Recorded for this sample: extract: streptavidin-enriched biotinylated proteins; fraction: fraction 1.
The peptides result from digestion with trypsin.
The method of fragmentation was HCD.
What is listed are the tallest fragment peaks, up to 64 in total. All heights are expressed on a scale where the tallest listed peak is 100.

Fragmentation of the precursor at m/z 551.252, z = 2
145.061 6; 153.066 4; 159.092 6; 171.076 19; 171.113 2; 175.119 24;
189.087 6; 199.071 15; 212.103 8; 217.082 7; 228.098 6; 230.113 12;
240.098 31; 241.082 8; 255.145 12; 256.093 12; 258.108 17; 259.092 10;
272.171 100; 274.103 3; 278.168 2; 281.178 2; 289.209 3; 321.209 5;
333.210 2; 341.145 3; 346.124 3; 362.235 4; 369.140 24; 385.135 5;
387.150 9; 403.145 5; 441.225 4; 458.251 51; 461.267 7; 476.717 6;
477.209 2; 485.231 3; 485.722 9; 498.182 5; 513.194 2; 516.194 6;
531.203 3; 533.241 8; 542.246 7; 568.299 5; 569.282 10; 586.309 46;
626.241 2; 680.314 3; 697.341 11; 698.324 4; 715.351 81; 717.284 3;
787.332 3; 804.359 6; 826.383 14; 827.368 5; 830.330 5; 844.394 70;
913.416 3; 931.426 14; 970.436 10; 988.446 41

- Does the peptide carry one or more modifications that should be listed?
  Yes, namely acetylation on the N-terminus.

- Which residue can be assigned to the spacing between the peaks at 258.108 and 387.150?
  Gap: 129.042 | Match: glutamate (E) | Residue mass: 129.043

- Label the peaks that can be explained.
  175.119 = y(1) +R, 272.171 = y(2) +P, 458.251 = y(3) +W, 586.309 = y(4) +Q, 715.351 = y(5) +E, 844.394 = y(6) +E, 931.426 = y(7) +S, 988.446 = y(8) +G, 171.076 = b(2) +(+42.01)-AG, 258.108 = b(3) +S, 387.150 = b(4) +E, 516.194 = b(5) +E, 830.330 = b(7) +QW, 255.145 = y(2)-NH3, 441.225 = y(3)-NH3, 568.299 = y(4)-H2O, 569.282 = y(4)-NH3, 697.341 = y(5)-H2O, 698.324 = y(5)-NH3, 826.383 = y(6)-H2O, 827.368 = y(6)-NH3, 913.416 = y(7)-H2O, 970.436 = y(8)-H2O, 485.722 = y(8)-H2O^2, 153.066 = b(2)-H2O, 240.098 = b(3)-H2O, 369.140 = b(4)-H2O, 498.182 = b(5)-H2O, 626.241 = b(6)-H2O, 230.113 = a(3), 542.246 = prec-H2O^2, 145.061 = internal GS, 189.087 = internal SE-CO, 199.071 = internal SE-H2O, 217.082 = internal SE, 241.082 = internal EE-H2O, 256.093 = internal GSE-H2O, 259.092 = internal EE, 274.103 = internal GSE, 346.124 = internal SEE, 403.145 = internal GSEE, 159.092 = imm(W)

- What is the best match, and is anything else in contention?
  (+42.01)-AGSEEQWPR, probability 99%

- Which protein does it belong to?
  Tetratricopeptide repeat protein 39C (Ttc39c, Q8VE09), residues 2 to 10.

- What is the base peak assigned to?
  The signal at m/z 272.171 corresponds to y(2), namely the last 2 residues (PR), charge 1+.

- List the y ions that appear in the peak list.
  y1, y2, y3, y4, y5, y6, y7 and y8.

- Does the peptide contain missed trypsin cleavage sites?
  No.